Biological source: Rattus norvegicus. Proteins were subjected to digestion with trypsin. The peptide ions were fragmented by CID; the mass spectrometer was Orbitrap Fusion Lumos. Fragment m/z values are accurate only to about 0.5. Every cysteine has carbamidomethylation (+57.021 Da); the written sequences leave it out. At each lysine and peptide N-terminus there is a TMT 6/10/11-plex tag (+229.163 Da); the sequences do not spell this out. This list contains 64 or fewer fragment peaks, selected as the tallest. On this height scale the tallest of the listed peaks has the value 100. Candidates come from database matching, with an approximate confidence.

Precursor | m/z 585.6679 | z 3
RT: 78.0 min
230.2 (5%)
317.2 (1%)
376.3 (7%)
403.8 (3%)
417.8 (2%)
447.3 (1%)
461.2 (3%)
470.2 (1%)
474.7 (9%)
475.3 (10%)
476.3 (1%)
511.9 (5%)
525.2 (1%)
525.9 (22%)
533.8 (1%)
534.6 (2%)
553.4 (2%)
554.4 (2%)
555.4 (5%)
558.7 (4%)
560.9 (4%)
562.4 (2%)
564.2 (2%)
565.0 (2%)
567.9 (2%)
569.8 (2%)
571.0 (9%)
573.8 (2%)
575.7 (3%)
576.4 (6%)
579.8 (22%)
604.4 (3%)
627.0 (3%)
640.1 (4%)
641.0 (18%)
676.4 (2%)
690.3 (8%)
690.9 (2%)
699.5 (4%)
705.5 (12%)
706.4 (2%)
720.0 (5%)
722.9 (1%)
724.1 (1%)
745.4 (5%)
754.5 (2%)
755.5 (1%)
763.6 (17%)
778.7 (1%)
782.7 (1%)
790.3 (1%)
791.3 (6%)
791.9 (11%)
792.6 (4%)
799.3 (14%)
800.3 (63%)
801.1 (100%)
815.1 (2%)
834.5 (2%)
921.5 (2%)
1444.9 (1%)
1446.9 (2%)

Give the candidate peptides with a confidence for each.
1) SCKSETEVK (prob. 99%)

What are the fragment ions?
376.3 -> y1, 474.7 -> y8-H2O 3+ or y8-NH3 3+, 475.3 -> y2, 476.3 -> y2 M+1, 525.9 -> b5 2+, 576.4 -> b6 2+, 579.8 -> prec-H2O 3+, 604.4 -> y3, 640.1 -> y7 2+, 641.0 -> b7 2+, 690.3 -> b8 2+, 705.5 -> y4, 706.4 -> y4 M+1, 720.0 -> y8 2+

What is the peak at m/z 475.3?
Ion y2 is the peak at m/z 475.3: the last 2 residues (VK), charge 1+.

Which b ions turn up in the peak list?
b5, b6, b7 and b8.

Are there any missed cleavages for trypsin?
1 in total, after K3.

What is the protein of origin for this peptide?
Betaine--homocysteine S-methyltransferase 1 (Bhmt, O09171), residues 130 to 138 (shared; other genes: 1).